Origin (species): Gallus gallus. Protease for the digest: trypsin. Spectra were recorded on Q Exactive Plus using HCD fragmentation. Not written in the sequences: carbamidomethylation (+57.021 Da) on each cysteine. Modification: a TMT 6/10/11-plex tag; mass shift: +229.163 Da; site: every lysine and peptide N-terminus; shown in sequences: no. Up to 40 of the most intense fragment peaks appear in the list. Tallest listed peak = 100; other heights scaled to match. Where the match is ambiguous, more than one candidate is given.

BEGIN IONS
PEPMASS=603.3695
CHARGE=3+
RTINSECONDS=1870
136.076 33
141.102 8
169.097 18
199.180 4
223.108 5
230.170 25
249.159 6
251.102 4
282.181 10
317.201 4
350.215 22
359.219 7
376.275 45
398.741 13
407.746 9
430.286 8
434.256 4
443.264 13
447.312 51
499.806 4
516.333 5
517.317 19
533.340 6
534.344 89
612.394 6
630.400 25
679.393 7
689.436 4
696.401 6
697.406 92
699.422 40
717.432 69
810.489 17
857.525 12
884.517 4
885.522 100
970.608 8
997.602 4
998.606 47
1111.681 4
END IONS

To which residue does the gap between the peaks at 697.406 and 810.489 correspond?
The gap is 113.083, which matches leucine or isoleucine (L/I), residue mass 113.084.

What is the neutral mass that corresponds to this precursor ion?
With 1.00728 as the proton mass, (m/z − 1.00728) × 3 = 1807.087 Da.

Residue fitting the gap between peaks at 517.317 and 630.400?
A difference of 113.083 is observed; it matches leucine or isoleucine (L/I), residue mass 113.084.

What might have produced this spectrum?
SLSLSPALIYSAK
Reliability: confident, 99%

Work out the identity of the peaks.
Y immonium 136.076; internal PA-CO 141.102; internal PA 169.097; internal YS-CO 223.108; intact tag 230.170; internal YS 251.102; internal PAL 282.181; b1 317.201; y1 376.275; b2 430.286; y2 447.312; y3-H2O 516.333; b3 517.317; y3 534.344; b4-H2O 612.394; b4 630.400; y4-H2O 679.393; a5 689.436; y4 697.406; b5-H2O 699.422; b5 717.432; y5 810.489; a7 857.525; b7 885.522; a8 970.608; b8 998.606; b9 1111.681

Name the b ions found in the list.
b1, b2, b3, b4, b5, b7, b8 and b9.

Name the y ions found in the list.
y1, y2, y3, y4 and y5.

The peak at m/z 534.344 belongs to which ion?
Ion: y3. m/z: 534.344. Corresponds to the last 3 residues (SAK), charge 1+.